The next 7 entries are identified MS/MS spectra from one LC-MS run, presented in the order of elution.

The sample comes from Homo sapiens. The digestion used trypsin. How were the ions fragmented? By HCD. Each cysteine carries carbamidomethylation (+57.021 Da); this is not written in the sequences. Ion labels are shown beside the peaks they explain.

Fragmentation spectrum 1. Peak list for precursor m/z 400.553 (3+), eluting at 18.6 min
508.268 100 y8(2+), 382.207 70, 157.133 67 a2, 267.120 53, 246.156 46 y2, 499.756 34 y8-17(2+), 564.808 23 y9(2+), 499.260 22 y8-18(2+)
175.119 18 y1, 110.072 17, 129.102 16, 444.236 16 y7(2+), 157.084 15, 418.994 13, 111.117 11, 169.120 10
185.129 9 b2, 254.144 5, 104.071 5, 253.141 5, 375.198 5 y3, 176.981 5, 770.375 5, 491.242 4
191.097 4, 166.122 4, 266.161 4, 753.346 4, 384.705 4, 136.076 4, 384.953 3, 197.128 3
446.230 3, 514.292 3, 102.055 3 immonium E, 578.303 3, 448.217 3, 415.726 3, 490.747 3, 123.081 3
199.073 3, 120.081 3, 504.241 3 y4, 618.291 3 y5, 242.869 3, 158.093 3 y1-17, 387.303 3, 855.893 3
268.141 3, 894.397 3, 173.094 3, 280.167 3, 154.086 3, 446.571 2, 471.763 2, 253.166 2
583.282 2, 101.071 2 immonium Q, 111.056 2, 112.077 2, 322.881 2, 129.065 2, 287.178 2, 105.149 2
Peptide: ALQRLNEEAR
Est. probability: 0.90
Source protein: Mitogen-activated protein kinase kinase kinase 6 (MAP3K6, O95382)
Protein's organism: Homo sapiens
Stretches of unproven order: R4-L5

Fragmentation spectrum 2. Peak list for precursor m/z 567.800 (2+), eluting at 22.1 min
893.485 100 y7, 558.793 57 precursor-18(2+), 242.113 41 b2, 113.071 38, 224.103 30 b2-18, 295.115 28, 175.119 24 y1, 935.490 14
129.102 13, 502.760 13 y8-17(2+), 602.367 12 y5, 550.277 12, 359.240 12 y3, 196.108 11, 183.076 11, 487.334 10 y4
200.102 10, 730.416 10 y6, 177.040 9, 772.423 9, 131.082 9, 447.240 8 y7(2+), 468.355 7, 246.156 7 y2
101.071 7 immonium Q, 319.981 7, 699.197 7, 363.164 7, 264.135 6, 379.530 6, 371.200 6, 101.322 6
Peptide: (+42.01)-AQYQDKLAR
Est. probability: 0.99
Stretches of unproven order: A1-Q2

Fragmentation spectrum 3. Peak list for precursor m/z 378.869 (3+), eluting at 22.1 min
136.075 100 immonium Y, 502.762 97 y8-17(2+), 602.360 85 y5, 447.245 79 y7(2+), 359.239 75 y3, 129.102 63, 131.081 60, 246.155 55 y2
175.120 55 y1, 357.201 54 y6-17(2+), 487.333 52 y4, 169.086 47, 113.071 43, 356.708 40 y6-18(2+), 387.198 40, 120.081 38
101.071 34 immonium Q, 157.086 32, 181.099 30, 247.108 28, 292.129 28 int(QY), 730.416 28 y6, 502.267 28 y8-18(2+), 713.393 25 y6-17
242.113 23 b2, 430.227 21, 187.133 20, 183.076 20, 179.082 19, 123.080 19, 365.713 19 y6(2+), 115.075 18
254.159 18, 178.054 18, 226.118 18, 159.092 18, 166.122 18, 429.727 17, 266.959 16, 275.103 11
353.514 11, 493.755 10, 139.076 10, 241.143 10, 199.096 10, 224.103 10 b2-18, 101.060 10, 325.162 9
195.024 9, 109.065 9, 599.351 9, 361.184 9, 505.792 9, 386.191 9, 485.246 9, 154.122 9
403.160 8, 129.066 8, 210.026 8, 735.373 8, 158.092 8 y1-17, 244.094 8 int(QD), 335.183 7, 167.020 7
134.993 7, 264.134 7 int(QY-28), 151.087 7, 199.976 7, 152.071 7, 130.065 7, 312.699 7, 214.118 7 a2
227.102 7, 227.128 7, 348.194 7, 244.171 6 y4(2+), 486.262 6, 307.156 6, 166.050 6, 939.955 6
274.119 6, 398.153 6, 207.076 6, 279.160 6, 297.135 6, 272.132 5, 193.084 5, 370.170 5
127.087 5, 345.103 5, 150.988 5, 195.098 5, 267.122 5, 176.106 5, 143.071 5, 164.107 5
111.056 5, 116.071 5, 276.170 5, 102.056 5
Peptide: (+42.01)-AQYQDKLAR
Est. probability: 0.99
Stretches of unproven order: A1-Q2

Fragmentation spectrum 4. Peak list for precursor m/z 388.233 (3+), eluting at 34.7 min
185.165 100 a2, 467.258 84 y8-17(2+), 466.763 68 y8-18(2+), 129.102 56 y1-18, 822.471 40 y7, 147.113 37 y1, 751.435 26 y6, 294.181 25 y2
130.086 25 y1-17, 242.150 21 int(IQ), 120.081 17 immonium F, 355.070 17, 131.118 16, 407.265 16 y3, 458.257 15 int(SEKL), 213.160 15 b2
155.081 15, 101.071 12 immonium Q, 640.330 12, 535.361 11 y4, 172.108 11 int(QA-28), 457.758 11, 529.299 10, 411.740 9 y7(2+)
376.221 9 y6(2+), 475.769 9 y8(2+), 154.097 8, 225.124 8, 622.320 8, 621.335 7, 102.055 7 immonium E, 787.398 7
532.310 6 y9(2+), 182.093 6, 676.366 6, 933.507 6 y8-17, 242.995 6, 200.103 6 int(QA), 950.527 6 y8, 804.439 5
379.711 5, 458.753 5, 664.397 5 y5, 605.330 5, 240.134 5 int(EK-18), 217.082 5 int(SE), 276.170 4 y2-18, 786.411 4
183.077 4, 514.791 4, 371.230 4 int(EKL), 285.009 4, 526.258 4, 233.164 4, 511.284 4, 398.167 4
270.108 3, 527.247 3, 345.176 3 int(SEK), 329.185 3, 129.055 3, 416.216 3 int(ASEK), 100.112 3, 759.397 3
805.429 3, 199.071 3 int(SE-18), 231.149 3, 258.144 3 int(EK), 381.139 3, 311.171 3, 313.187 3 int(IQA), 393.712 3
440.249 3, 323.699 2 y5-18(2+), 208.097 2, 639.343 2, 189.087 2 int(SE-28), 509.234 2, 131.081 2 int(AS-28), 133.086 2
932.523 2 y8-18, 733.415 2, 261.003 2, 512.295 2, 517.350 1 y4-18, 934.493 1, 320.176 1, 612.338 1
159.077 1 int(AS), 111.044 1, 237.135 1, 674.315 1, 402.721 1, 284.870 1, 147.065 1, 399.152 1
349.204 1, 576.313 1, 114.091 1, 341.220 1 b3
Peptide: VIQASEKLFK
Est. probability: 0.99
Source protein: Mitogen-activated protein kinase kinase kinase 5 (MAP3K5, Q99683)
Protein's organism: Homo sapiens
Stretches of unproven order: none

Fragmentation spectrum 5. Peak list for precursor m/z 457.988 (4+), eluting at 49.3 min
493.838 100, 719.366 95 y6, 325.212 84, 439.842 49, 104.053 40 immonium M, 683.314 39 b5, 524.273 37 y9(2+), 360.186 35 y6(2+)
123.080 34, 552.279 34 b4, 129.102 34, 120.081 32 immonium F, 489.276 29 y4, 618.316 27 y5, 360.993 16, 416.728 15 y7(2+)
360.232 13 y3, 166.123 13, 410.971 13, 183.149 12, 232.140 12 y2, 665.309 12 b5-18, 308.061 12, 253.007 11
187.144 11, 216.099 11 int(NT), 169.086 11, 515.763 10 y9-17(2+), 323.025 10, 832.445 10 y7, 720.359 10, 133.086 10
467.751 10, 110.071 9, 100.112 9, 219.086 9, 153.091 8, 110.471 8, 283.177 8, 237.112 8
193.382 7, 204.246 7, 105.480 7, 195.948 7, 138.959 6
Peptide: KFFEMVNTITEEKGR
Est. probability: 0.99
Source protein: Mitogen-activated protein kinase kinase kinase 5 (MAP3K5, Q99683)
Protein's organism: Homo sapiens
Stretches of unproven order: K1-E4, N7-T8, G14-R15

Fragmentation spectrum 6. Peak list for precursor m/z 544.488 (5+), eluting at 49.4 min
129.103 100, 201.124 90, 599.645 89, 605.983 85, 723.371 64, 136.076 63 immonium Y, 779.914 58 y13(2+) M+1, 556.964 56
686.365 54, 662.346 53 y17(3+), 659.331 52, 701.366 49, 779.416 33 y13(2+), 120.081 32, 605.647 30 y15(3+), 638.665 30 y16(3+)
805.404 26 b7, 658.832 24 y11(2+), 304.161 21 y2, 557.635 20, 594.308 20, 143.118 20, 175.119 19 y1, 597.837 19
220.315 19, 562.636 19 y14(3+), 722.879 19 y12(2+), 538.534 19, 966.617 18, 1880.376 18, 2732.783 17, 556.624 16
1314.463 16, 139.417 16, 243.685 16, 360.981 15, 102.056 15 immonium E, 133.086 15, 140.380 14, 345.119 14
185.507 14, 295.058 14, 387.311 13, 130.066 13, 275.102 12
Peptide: LKEYEAAVEQLKSEQIRAQAEER
Est. probability: 0.90
Stretches of unproven order: L1-A6, S13-E21

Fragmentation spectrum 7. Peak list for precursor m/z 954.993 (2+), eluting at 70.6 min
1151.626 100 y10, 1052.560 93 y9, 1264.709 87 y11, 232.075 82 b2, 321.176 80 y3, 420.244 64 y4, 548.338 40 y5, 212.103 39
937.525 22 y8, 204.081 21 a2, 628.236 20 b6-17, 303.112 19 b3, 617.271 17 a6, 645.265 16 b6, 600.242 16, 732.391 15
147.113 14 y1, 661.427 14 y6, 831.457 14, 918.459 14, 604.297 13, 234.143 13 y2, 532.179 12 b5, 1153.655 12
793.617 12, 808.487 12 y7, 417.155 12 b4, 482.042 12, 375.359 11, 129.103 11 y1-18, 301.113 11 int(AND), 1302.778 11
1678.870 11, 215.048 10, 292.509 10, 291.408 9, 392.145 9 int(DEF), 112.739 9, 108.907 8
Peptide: ACANDLLVDEFLKVSSK
Est. probability: 0.99
Source protein: Mitogen-activated protein kinase kinase kinase 5 (MAP3K5, Q99683)
Protein's organism: Homo sapiens
Stretches of unproven order: A1-C2